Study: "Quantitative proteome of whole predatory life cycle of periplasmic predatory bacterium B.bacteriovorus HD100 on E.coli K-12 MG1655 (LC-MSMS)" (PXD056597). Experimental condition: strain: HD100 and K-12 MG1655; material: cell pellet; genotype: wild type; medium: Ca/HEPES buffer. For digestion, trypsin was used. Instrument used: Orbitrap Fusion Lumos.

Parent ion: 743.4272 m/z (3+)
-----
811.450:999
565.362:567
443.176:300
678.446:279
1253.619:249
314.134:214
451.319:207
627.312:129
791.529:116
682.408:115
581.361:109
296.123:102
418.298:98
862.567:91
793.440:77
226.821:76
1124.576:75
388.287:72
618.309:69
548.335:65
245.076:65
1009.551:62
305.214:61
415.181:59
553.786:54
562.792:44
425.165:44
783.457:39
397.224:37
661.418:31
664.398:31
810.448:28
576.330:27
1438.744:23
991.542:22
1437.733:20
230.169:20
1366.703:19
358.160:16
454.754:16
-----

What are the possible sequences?
1) [TMTpro]-LYTEPTDEIALLNK[TMTpro] | 0.99

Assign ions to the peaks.
| m/z | ion |
|---|---|
| 451.319 | y1 |
| 565.362 | y2 |
| 678.446 | y3 |
| 791.529 | y4 |
| 862.567 | y5 |
| 418.298 | b1 |
| 581.361 | b2 |
| 682.408 | b3 |
| 811.450 | b4 |
| 1009.551 | b6 |
| 1124.576 | b7 |
| 1253.619 | b8 |
| 1366.703 | b9 |
| 1437.733 | b10 |
| 548.335 | y2-NH3 |
| 661.418 | y3-NH3 |
| 664.398 | b3-H2O |
| 793.440 | b4-H2O |
| 991.542 | b6-H2O |
| 783.457 | a4 |
| 245.076 | internal DE |
| 296.123 | internal PTD-H2O |
| 314.134 | internal PTD |
| 358.160 | internal DEI |
| 443.176 | internal EPTD |
| 305.214 | tag ion |
| 1438.744 | b10 isotope |

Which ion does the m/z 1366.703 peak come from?
m/z 1366.703 = b9; the first 9 residues (LYTEPTDEI), charge 1+.

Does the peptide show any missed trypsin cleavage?
Count: 0.